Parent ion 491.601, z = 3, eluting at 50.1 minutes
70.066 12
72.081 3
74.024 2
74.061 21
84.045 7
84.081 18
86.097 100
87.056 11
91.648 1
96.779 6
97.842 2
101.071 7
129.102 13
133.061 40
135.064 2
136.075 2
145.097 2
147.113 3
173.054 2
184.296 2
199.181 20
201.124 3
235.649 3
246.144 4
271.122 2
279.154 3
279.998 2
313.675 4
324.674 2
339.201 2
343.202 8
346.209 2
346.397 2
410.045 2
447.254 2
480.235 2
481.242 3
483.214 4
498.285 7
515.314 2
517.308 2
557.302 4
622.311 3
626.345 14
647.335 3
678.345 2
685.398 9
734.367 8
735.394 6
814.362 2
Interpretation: MRPLQISAETAQK
Chance of being right: 99%
Intensity explained: 59%
Backbone bonds with an ion: 7 of 12
From protein: Uncharacterized protein YycC (yycC, P37481)
Protein's organism: Bacillus subtilis
Neutral mass: 1471.781 Da
Stretches of unproven order: M1-L4, A8-E9, A11-Q12
What each peak is:
70.066  P immonium
74.061  y1 2+
84.045  E-H2O immonium
84.081  K-NH3 immonium
86.097  L/I immonium
101.071  Q immonium
129.102  y1-H2O
147.113  y1
201.124  internal-IS
271.122  b2-NH3
313.675  b5 2+
339.201  internal-PLQ
346.209  y3
447.254  y4
498.285  b4
626.345  b5
647.335  y6
734.367  y7

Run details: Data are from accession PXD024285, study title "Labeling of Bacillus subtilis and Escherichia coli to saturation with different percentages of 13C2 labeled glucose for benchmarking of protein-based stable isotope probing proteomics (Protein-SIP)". Species listed for the study: Escherichia coli and Bacillus subtilis subsp. subtilis 6051-HGW. Protease used: trypsin. Run on Q Exactive Plus, fragmented with HCD.